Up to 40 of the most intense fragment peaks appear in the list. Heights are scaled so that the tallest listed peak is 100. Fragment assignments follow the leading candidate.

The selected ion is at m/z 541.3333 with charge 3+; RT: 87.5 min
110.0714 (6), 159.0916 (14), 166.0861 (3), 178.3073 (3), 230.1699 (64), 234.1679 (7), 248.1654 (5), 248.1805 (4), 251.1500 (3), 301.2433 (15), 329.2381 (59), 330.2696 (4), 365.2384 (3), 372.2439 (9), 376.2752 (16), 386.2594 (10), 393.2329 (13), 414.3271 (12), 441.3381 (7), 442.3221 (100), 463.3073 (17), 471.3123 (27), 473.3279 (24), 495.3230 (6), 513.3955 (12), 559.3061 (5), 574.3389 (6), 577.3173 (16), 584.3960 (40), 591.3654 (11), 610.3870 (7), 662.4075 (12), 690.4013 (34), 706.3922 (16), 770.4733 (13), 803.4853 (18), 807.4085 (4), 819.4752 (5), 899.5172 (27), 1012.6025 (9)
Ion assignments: intact tag 230.1699, b4 584.3960, b6 899.5172, b3 471.3123, y2 473.3279, immonium W 159.0916, b5 770.4733, b2 372.2439, b7 1012.6025, y3 610.3870, immonium H 110.0714
Best candidate: (+229.16)-AAVLWELHK(+229.16)P - near certain
PTMs: a TMT 6/10/11-plex tag on the N-terminus and a TMT 6/10/11-plex tag on K9; Chemical formula: C72[13C]8H126N16[15N]2O17; Calculated mass: 1620.9757 Da; Precursor error: +1.4 ppm; Share of listed intensity explained: 36%; Cleavages seen: 7 of 9; Protein match: Alcohol dehydrogenase 1 (Adh1, P00329); Position in protein: 12-21; Protein's organism: Mus musculus; Peptide ends: one end was not made by the enzyme

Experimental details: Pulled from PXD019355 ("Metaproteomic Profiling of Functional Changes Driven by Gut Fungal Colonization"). The origin of the sample is Mus musculus. Experimental condition: material: jejunal tissue. Enzyme: trypsin. The mass spectrometer used was Orbitrap Fusion Lumos, with HCD as the fragmentation method.